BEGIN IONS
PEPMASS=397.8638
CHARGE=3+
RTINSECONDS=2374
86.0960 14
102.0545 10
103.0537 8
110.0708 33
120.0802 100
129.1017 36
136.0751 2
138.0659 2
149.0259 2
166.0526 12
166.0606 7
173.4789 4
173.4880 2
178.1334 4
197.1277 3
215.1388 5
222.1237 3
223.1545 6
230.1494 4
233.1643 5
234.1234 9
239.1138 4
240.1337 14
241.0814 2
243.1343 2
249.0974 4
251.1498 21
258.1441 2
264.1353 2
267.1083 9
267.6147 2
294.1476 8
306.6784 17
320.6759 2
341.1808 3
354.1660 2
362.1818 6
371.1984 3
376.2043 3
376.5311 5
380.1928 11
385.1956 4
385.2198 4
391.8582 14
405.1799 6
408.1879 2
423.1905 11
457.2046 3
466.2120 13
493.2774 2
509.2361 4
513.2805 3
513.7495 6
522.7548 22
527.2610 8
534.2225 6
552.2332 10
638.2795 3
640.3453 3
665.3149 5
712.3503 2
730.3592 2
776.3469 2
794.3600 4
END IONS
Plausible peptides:
#1 FLHELEEKM(ox), 0.99
Modifications: oxidation on M9
Elemental formula: C53H82N12O17S
Calculated mass: 1190.5642 Da
Error: +4.5 ppm
Explained intensity: 76%
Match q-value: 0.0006
Taxon: Homo sapiens
Measured neutral mass: 1190.570 Da
Residues the ladder does not order: none
Matched peaks: F immonium (120.0802), H immonium (110.0708), y8²⁺ (522.7548), internal LH (251.1498), p-H2O³⁺ (391.8582), internal EK-H2O (240.1337), L/I immonium (86.0960), y7²⁺ (466.2120), y1 (166.0526), internal LHE (380.1928), y3 (423.1905), y4 (552.2332), E immonium (102.0545), internal HE (267.1083), y2 (294.1476), b4 (527.2610), y3-H2O (405.1799), y4-H2O (534.2225), internal LHE-H2O (362.1818), y8-H2O²⁺ (513.7495), internal LH-CO (223.1545), p-CH4SO³⁺ (376.5311), internal EL-CO (215.1388), y5 (665.3149), a2 (233.1643), internal HE-H2O (249.0974), internal HE-CO (239.1138), b6²⁺ (385.1956), internal HELE (509.2361), y6 (794.3600), y2-CH4SO (230.1494), b5 (640.3453), y7-H2O²⁺ (457.2046), y6-CH4SO (730.3592), internal EL (243.1343), b5²⁺ (320.6759), y6-H2O (776.3469), internal LHEL (493.2774), b4²⁺ (264.1353), internal EK (258.1441), y4-H2O²⁺ (267.6147)

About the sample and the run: The sample was sourced from Homo sapiens. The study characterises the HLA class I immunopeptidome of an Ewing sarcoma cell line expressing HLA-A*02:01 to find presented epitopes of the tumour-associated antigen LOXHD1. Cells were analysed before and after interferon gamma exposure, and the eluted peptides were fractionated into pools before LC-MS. Sample conditions: run type: fraction series; strain: SK-N-MC expressing HLA-A*02:01; material: cells; health: Ewing sarcoma; treatment: interferon gamma; dose: 100 IU/mL; time: 24 h; extract: HLA class I peptides (bb7.2 immunoprecipitation); fraction: 1. These peptides were analyzed without prior protease digestion. Precursors were fragmented using HCD; instrument: Orbitrap Fusion.